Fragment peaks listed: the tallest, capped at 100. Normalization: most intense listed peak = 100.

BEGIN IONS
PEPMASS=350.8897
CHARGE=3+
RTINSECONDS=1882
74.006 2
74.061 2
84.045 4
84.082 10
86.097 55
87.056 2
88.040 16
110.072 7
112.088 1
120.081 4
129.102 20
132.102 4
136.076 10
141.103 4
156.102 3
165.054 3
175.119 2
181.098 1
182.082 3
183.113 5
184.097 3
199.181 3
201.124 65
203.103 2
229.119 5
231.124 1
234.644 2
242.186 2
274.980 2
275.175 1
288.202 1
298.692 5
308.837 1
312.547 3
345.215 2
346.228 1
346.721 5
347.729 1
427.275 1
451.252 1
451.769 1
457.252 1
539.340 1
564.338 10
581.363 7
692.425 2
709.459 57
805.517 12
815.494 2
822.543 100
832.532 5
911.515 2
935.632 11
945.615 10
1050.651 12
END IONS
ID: DLLKHRRL
Confidence: 70%
Runners-up: DLIKHRRI [30%]
Marked peaks (top candidate):
132.102,y_1+
288.202,y_2+
581.363,y_4+
709.459,y_5+
822.543,y_6+
935.632,y_7+
312.547,y_7+++
229.119,b_2+
427.275,y_3-NH3+
564.338,y_4-NH3+
692.425,y_5-NH3+
346.721,y_5-NH3++
805.517,y_6-NH3+
451.769,b_7-NH3++
88.040,a_1+
201.124,a_2+
345.215,precursor-NH3+++
1050.651,precursor+
242.186,internal-LK
84.082,imm(K-NH3)
86.097,imm(L/I)
110.072,imm(H)
112.088,imm(R-NH3)

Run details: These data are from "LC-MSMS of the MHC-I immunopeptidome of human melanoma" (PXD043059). The sample originates from Homo sapiens. Recorded for this sample: extract: MHC class I immunoprecipitated peptides. No protease step here; the peptides were measured undigested. The instrument used was orbitrap.